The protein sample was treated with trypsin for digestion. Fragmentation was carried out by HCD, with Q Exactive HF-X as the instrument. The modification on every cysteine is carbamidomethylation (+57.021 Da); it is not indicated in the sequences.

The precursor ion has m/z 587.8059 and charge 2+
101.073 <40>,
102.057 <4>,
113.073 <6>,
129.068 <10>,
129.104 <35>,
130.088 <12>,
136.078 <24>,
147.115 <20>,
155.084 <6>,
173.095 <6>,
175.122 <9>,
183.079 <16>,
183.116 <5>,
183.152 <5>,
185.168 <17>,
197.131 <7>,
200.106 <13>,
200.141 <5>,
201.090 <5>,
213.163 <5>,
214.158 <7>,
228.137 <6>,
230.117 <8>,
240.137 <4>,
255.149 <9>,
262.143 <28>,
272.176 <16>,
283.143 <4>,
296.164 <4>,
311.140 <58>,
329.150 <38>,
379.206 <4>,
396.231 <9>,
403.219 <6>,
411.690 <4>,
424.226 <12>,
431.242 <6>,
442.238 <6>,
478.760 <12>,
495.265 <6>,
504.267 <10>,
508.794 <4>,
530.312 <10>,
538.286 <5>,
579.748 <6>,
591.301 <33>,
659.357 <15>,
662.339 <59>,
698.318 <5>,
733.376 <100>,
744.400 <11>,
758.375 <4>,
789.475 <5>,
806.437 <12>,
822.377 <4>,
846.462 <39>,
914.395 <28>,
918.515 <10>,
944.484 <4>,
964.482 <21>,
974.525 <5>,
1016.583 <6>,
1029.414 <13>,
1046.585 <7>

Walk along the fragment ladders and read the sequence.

Precursor at m/z 587.8059 and 2+, hence neutral mass 1173.597 Da.

The y series goes from the C-terminus, and its starting value is water plus a proton (19.018):
y1 175.122: +156.104 = R
y2 272.176: +97.054 = P
y3 403.219: +131.043 = M
y4 504.267: +101.048 = T
y5 591.301: +87.034 = S
y6 662.339: +71.038 = A
y7 733.376: +71.037 = A
y8 846.462: +113.086 = L/I
y9 974.525: +128.063 = Q
Going from the last y ion to the whole peptide (MH+): 200.08 = perhaps A + E (order unknown)

The b series goes from the N-terminus, and its starting value is a proton (1.007):
b2 201.090: +200.083 = perhaps A + E (order unknown)
b3 329.150: +128.060 = Q
b4 442.238: +113.088 = L/I

These singly charged ions give only part of the sequence: [200.083]QLAASTMPR. L = Leu or Ile.

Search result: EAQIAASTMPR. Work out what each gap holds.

200.083: EA, 200.080 by calculation
Whole peptide: calculated 1173.581 Da, measured 1173.597.

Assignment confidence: 0.99
Peak labels: {"y1": 175.122, "y2": 272.176, "y3": 403.219, "y4": 504.267, "y5": 591.301, "y6": 662.339, "y7": 733.376, "y8": 846.462, "y9": 974.525, "b2": 201.090, "b3": 329.150, "b4": 442.238, "y2-NH3": 255.149, "y9-H2O++": 478.760, "b2-H2O": 183.079, "b3-H2O": 311.140, "b4-H2O": 424.226, "b5-H2O": 495.265, "a1": 102.057, "a2": 173.095, "int(AQ)": 200.106, "int(AAS)": 230.117, "imm Q": 101.073}